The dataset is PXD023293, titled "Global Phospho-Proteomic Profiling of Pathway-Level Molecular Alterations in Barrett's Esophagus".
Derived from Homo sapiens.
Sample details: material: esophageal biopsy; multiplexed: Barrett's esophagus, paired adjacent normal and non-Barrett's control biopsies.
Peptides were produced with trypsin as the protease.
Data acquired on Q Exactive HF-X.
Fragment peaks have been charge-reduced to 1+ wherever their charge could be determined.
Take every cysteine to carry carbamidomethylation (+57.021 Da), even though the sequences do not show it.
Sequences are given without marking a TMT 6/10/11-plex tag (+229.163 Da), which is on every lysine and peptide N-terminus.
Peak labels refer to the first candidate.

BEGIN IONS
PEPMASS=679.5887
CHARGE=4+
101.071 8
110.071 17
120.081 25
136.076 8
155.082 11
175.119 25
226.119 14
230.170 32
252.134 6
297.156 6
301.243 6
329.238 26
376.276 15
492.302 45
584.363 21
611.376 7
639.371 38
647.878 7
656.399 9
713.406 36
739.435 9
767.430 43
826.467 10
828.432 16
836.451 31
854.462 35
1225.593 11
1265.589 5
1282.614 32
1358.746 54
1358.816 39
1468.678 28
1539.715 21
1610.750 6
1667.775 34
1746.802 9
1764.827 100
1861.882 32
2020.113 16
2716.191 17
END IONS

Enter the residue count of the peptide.
It has 25 residues.

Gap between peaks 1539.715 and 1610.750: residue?
Subtraction gives 71.035, which matches the residue mass of alanine (A) (71.037).

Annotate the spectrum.
y19+	1764.83
b2+	492.30
b4+	767.43
b3+	639.37
y6+	713.41
b5+	854.46
y18+	1667.78
y13+	1282.61
whole tag	230.17
y20+	1861.88
b5-H2O+	836.45
y15+	1468.68
b1+	329.24
F immonium	120.08
y1+	175.12
y16+	1539.72
y5+	584.36
y7+	828.43
internal-PGA	226.12
y12+	1225.59
internal-PG	155.08
a5+	826.47
y19-H2O+	1746.80
a4+	739.44
Y immonium	136.08
Q immonium	101.07
a3+	611.38
y17+	1610.75
internal-PGAA	297.16
a1+	301.24
internal-PPG	252.13
y13-NH3+	1265.59

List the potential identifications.
VYFQSPPGAAGEGPGGADDEGPVRR
Estimated probability: 99%

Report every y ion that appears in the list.
y1, y5, y6, y7, y12, y13, y15, y16, y17, y18, y19 and y20.

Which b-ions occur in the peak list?
b1, b2, b3, b4 and b5.

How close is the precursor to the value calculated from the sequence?
The m/z calculates to 679.5886, so the error is +0.2 ppm.